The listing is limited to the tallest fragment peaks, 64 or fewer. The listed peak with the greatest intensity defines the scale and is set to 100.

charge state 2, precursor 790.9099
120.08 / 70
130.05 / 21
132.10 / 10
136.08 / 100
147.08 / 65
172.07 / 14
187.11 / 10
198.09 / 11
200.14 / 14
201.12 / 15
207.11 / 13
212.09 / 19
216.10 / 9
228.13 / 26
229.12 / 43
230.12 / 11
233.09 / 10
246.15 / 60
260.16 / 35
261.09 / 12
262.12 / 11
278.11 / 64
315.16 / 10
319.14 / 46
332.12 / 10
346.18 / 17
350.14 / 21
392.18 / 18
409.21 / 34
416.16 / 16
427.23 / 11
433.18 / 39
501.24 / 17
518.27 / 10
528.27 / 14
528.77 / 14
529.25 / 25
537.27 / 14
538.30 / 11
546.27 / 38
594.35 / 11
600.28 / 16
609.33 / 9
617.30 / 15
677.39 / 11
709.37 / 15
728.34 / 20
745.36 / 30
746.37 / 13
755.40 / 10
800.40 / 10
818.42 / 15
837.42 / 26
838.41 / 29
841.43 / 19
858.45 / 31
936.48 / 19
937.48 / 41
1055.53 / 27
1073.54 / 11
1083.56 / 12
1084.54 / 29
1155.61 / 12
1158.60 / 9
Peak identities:
- 120.08: Imm-F
- 132.10: y1
- 136.08: Imm-Y
- 172.07: b2
- 198.09: int NT-H2O
- 201.12: int TV
- 216.10: int NT
- 228.13: y2-H2O
- 229.12: y2-NH3
- 246.15: y2
- 262.12: int FN
- 278.11: int YN
- 315.16: int NTV
- 319.14: b3
- 392.18: y3-NH3
- 409.21: y3
- 416.16: b4-NH3
- 427.23: int NIAQ
- 433.18: b4
- 518.27: a5
- 529.25: b5-NH3
- 546.27: b5
- 600.28: b6-NH3
- 609.33: y5
- 617.30: b6
- 728.34: b7-NH3
- 745.36: b7
- 841.43: b8-NH3
- 858.45: b8
- 1055.53: b10-H2O
- 1073.54: b10
Candidate: NGFNIAQINTVYNL
Posterior probability: 0.99
Mods: none | Calculated mass: 1579.7995 Da | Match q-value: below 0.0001 | Precursor neutral mass: 1579.805 Da

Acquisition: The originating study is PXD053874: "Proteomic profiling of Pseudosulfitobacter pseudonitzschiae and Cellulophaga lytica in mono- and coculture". The study covers Cellulophaga lytica and Pseudosulfitobacter pseudonitzschiae. Conditions of this sample: material: cells from agar colonies; medium: RMAR agar (1.2% agar). Digestion protease: trypsin. The fragmentation method was HCD, and the measurements were made on Orbitrap Exploris 480.